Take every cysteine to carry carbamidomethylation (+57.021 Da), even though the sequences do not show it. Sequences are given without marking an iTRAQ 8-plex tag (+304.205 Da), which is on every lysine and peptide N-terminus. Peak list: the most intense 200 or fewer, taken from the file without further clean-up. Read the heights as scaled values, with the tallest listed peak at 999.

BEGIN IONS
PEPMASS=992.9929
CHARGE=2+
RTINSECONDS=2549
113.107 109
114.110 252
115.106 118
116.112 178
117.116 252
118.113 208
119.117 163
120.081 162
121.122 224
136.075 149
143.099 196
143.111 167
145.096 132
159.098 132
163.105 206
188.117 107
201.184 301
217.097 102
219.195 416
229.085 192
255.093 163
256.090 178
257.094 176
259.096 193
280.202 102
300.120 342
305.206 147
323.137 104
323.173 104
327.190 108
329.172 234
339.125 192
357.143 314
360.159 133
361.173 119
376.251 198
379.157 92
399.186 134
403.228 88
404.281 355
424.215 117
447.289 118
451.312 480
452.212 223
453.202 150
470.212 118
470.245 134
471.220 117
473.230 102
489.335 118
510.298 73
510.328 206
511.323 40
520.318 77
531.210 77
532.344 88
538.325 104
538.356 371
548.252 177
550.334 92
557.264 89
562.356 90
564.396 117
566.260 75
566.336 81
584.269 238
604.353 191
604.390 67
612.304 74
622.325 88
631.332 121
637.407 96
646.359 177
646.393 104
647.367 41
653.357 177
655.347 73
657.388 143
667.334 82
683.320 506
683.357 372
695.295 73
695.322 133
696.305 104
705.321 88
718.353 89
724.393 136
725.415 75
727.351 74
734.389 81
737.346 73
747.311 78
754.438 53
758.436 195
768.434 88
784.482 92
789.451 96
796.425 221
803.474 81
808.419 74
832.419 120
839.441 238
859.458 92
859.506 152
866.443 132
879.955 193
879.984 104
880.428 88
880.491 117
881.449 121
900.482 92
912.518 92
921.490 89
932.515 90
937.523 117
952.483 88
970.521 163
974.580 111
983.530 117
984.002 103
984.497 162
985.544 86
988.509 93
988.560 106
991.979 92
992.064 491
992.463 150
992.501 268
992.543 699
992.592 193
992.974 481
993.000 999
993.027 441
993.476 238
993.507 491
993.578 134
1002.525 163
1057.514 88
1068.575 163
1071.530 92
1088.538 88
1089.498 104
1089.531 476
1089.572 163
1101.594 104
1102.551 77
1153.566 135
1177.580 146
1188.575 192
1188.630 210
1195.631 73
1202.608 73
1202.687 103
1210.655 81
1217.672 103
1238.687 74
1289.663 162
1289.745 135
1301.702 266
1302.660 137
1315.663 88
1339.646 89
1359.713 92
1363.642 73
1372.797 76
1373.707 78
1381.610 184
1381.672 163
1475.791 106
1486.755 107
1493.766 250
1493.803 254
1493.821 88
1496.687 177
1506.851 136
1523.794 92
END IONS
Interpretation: ALDGFETDADMLNIR, probability 0.90
Mods: only the fixed ones | Calculated mass: 1983.9878 Da | Mass error: -8.4 ppm | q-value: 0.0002 | Neutral mass: 1983.971 Da
Assignments:
y5	646.359
y7	832.419
y10	1177.580
y12	1381.672
y13	1496.687
b1	376.251
b2	489.335
b3	604.353
b6	937.523
b8	1153.566
b10	1339.646
y12-H2O	1363.642
parent-H2O++	984.002
parent-NH3++	984.497
parent++	993.000
tag reporter	113.107
tag reporter	114.110
tag reporter	115.106
tag reporter	116.112
tag reporter	117.116
tag reporter	118.113
tag reporter	119.117
tag reporter	121.122
y5 isotope	647.367
parent++ isotope	993.507

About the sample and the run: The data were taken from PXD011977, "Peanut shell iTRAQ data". Biological source: Arachis hypogaea. Recorded for this sample: run type: fraction series; material: shell; extract: high-pH reversed-phase peptide fraction; itraq channels: mixed treatment conditions. Protein cleavage by trypsin. Instrument | TripleTOF 5600.